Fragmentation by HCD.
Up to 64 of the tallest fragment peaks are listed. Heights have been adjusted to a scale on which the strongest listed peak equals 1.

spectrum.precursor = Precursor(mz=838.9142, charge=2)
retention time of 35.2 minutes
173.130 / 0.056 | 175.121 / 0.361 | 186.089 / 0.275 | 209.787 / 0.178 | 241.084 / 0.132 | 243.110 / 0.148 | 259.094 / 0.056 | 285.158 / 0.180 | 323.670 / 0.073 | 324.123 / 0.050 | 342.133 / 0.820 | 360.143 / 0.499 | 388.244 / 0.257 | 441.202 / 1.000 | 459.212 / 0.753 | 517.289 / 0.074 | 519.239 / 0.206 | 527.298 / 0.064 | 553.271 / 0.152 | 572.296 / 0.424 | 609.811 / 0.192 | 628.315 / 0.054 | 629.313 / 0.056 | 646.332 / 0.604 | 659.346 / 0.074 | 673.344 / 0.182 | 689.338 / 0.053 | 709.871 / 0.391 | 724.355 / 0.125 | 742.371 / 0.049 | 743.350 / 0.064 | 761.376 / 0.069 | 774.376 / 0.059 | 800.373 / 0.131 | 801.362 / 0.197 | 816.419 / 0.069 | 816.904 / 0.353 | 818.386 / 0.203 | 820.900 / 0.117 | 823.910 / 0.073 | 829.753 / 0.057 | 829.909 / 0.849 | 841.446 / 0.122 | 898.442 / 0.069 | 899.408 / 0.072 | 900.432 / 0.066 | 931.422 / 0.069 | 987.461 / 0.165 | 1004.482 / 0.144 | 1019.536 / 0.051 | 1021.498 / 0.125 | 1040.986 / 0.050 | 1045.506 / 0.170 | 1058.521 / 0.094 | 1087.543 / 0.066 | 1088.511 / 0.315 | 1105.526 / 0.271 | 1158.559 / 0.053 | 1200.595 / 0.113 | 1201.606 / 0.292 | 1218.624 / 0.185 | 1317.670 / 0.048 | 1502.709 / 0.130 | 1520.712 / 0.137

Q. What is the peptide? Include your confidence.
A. [Acetyl]-SETVITSVGDEEGRR [99%]

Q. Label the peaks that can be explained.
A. 175.121 [y_1]; 388.244 [y_3]; 517.289 [y_4]; 646.332 [y_5]; 818.386 [y_7]; 1004.482 [y_9]; 1105.526 [y_10]; 553.271 [y_10(2+)]; 1218.624 [y_11]; 609.811 [y_11(2+)]; 659.346 [y_12(2+)]; 709.871 [y_13(2+)]; 259.094 [b_2]; 360.143 [b_3]; 459.212 [b_4]; 572.296 [b_5]; 673.344 [b_6]; 1502.709 [b_14]; 628.315 [y_5-18]; 743.350 [y_6-18]; 800.373 [y_7-18]; 801.362 [y_7-17]; 900.432 [y_8-17]; 987.461 [y_9-17]; 1088.511 [y_10-17]; 1200.595 [y_11-18]; 241.084 [b_2-18]; 342.133 [b_3-18]; 441.202 [b_4-18]; 742.371 [b_7-18]; 829.909 [precursor-18(2+)]

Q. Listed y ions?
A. y1, y3, y4, y5, y7, y9, y10, y11, y12 and y13.

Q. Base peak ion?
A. m/z 441.202 is b_4-18: the first 4 residues (SETV), charge 1+ after loss of water.

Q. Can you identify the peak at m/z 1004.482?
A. The signal at m/z 1004.482 corresponds to y_9, namely the last 9 residues (SVGDEEGRR), charge 1+.

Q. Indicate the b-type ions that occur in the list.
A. b2, b3, b4, b5, b6 and b14.